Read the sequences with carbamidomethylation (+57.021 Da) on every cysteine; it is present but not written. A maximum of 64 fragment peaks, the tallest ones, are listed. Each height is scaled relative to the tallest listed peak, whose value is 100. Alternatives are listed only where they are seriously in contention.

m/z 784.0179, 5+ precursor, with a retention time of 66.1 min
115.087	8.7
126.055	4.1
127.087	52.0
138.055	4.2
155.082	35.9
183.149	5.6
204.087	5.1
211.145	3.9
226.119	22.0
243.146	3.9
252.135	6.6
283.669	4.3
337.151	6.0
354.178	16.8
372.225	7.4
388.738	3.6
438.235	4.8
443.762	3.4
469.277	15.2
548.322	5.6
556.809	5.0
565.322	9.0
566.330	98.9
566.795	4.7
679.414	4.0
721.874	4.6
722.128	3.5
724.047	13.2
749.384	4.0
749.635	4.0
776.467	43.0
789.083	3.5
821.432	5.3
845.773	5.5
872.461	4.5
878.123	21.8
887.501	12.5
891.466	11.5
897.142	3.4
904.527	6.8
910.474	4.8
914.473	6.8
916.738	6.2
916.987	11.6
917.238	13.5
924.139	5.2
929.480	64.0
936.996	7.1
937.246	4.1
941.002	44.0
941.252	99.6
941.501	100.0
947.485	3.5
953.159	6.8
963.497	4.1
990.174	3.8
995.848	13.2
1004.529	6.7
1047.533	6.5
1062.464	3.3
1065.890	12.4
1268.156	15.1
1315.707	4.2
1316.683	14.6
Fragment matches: 372.225 -> y4, 469.277 -> y5 +P, 566.330 -> y6 +P, 283.669 -> y6++, 679.414 -> y7 +L, 776.467 -> y8 +P, 388.738 -> y8++, 904.527 -> y9 +Q, 565.322 -> y11++ +PQ, 155.082 -> b2 +GP, 252.135 -> b3 +P, 724.047 -> b21+++, 872.461 -> b26+++, 891.466 -> b27+++ +G, 929.480 -> b28+++ +N, 887.501 -> y9-NH3, 556.809 -> y11-NH3++, 127.087 -> a2, 183.149 -> internal-PL-CO, 211.145 -> internal-PL, 226.119 -> internal-PQ, 243.146 -> internal-NK, 354.178 -> internal-PQQ
Assignment: GPPPQEGNKPQRPPPPGRPQGPPPPGGNPQQPLPPPAGK isolated at M+1
Match confidence: 60%
Next best: GPPPQEGNKPQRPPPPGRPQ(deam)GPPPPGGNPQQPLPPPAGK (confidence 5%); GPPPQEGNKPQRPPPPGRPQGPPPPGGN(deam)PQQPLPPPAGK (confidence 5%); GPPPQEGN(deam)KPQRPPPPGRPQGPPPPGGNPQQPLPPPAGK (confidence 5%)
Observed mass: 3915.053 Da (M+1 peak)

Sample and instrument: The sample is from Homo sapiens. Dissociation method: HCD.